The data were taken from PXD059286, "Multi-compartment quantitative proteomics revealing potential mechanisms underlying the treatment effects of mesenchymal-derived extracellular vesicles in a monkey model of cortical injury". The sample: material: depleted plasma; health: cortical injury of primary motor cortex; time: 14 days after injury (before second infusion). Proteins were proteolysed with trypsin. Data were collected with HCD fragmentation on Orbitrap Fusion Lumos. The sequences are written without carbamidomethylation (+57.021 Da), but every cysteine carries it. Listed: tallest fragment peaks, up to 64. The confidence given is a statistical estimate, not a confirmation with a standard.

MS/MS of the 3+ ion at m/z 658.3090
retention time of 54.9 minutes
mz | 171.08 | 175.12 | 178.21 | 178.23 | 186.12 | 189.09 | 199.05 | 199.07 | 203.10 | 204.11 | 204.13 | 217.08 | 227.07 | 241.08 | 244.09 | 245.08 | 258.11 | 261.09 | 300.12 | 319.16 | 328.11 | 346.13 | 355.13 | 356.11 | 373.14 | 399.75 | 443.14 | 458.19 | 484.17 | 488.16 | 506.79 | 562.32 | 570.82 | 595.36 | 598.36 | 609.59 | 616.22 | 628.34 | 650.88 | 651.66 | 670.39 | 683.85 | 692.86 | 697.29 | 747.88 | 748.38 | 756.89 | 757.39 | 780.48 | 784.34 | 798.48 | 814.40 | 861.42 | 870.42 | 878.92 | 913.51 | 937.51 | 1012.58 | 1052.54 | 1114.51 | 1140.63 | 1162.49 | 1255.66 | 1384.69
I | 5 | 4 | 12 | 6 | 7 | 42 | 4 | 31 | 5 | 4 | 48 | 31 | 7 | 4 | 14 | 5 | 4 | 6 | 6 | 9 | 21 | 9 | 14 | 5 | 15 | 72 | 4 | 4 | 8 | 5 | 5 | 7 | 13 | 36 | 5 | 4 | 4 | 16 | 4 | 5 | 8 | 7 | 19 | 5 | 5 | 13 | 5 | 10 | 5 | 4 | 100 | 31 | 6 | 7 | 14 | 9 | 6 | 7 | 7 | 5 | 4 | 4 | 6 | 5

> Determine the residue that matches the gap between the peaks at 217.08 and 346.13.
The residue matching the gap of 129.05 is glutamate (E), residue mass 129.04.

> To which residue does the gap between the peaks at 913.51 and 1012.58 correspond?
Subtraction gives 99.07, which matches the residue mass of valine (V) (99.07).

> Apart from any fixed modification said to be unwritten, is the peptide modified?
No, none to report.

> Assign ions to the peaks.
ion	m/z
y2 +GK	204.13
y3 +D	319.16
y7	798.48
y7^2	399.75
y8 +D	913.51
y9 +V	1012.58
y9^2	506.79
y10 +Q	1140.63
y10^2	570.82
y11 +D	1255.66
y11^2	628.34
y12^2 +E	692.86
y13^2 +Q	756.89
y14^2 +D	814.40
y15^2 +E	878.92
b2 +DT	217.08
b3 +E	346.13
y2-H2O	186.12
y7-H2O	780.48
y10-NH3^2	562.32
y12-H2O^2	683.85
y13-H2O^2	747.88
y13-NH3^2	748.38
b2-H2O	199.07
b3-H2O	328.11
b4-H2O	443.14
a2	189.09
internal ED-H2O	227.07
internal DQ	244.09
internal ED	245.08
internal QE	258.11
internal EDQ-H2O	355.13
internal EDQ	373.14
internal DQVD	458.19
internal DQED	488.16
internal PRLID	595.36

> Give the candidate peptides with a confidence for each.
DTEDQEDQVDPRLIDGK
Certainty: very strong, 99%

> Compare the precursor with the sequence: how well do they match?
Compared with the calculated m/z (658.3080), the error amounts to +1.5 ppm.

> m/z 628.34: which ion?
m/z 628.34 is assigned as y11^2, that is, the last 11 residues (DQVDPRLIDGK), charge 2+.

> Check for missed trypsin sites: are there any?
Yes, 1: after R12.